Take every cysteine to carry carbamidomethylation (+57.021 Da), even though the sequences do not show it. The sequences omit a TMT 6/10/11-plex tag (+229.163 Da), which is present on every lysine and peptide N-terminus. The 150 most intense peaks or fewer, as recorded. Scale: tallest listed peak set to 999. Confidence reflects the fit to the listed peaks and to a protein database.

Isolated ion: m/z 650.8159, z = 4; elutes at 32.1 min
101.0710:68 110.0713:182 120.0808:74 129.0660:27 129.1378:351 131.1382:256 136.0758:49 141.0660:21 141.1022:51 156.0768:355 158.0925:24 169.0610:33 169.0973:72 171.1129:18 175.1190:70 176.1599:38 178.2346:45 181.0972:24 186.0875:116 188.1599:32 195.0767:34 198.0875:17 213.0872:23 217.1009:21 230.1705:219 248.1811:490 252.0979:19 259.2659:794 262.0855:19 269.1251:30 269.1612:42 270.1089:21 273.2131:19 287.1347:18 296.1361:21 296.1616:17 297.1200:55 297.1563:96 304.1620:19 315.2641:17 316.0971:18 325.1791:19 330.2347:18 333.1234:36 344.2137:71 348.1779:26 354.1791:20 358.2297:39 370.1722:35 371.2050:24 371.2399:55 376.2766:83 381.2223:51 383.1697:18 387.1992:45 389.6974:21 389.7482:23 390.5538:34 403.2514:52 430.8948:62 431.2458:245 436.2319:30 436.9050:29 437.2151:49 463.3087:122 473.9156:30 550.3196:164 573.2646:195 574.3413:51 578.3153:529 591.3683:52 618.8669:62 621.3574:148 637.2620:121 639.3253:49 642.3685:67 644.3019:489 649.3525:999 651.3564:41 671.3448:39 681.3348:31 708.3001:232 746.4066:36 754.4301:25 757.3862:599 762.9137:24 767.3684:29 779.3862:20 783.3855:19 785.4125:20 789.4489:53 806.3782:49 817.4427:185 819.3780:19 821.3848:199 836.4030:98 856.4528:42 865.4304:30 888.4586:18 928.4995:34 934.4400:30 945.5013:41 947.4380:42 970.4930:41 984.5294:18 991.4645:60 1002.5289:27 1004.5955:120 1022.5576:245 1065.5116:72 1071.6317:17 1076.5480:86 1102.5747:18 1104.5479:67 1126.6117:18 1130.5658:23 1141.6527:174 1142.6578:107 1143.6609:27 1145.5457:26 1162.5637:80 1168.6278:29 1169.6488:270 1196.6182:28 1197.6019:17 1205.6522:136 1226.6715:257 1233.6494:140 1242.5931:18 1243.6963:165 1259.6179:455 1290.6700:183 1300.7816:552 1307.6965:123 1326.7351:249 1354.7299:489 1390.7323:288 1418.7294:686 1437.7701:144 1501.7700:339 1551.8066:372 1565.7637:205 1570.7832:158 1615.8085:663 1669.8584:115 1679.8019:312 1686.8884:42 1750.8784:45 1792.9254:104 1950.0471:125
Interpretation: NSFAPAQGQM(ox)PPTQGGM(ox)GQQGLH
How sure: highly likely
Not ruled out: none
Mods: oxidation on M10 and oxidation on M17 | Theoretical neutral mass: 2599.2110 Da | Precursor error: +9.0 ppm | Matched intensity: 21% | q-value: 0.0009 | Taxon: Bacillus subtilis | Stretches of unproven order: A4-P5, Q9-M17, G18-G21
Peak assignments:
b3	578.3153
b10-H2O	1259.6179
y1	156.0768
tag reporter	129.1378
tag reporter	131.1382
b2	431.2458
intact tag	230.1705
b6	817.4427
immonium H	110.0713
a3	550.3196
y9-CH4SO	836.4030
y12-CH4SO	1162.5637
immonium F	120.0808
y11-CH4SO	1065.5116
b1	344.2137
immonium Q	101.0710
a6	789.4489
a2	403.2514
y4-NH3	437.2151
y6	639.3253
b16-CH4SO	1750.8784
y2	269.1612
b7	945.5013
b5	746.4066
y4-H2O	436.2319
b8	1002.5289
y8-CH4SO	779.3862

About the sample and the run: Sampled organism(s): Bacillus subtilis PY79. Conditions of this sample: strain: PY79; material: mature spores; extract: high pH reversed-phase peptide fraction; fraction: 5. The proteins underwent trypsin digestion. Data were collected on Orbitrap Fusion.